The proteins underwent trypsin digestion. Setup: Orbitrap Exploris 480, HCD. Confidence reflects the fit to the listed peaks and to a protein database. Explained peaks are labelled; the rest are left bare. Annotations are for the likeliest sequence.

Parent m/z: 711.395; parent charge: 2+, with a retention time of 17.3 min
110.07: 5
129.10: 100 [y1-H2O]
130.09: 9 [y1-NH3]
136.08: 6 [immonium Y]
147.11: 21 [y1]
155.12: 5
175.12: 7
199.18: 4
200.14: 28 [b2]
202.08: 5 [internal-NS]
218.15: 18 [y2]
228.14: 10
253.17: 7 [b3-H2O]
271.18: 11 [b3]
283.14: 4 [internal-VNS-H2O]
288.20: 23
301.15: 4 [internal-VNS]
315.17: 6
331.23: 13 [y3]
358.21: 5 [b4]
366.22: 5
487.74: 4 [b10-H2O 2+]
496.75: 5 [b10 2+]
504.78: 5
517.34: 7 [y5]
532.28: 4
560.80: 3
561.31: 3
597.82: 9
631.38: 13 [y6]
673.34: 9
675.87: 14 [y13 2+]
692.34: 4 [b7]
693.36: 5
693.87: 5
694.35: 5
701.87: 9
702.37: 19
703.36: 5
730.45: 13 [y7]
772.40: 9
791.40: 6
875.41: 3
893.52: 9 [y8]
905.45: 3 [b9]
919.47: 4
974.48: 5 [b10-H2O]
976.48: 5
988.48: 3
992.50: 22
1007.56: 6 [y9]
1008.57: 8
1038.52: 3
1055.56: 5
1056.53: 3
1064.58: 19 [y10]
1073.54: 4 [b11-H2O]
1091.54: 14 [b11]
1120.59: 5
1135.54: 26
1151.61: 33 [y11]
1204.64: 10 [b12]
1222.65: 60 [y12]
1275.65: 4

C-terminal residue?
Lysine (K).

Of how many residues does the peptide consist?
Its length is 14 residues.

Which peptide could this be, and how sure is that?
- AKASGNYVNSVLAK 99%

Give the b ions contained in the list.
b2, b3, b4, b7, b9, b10, b11 and b12.

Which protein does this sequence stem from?
Branched-chain-amino-acid aminotransferase (ilvE, Q725L6, Nitratidesulfovibrio vulgaris), residues 160 to 173.

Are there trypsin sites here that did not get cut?
1, C-terminal to K2.

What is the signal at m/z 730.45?
Ion y7 is the peak at m/z 730.45: the last 7 residues (VNSVLAK), charge 1+.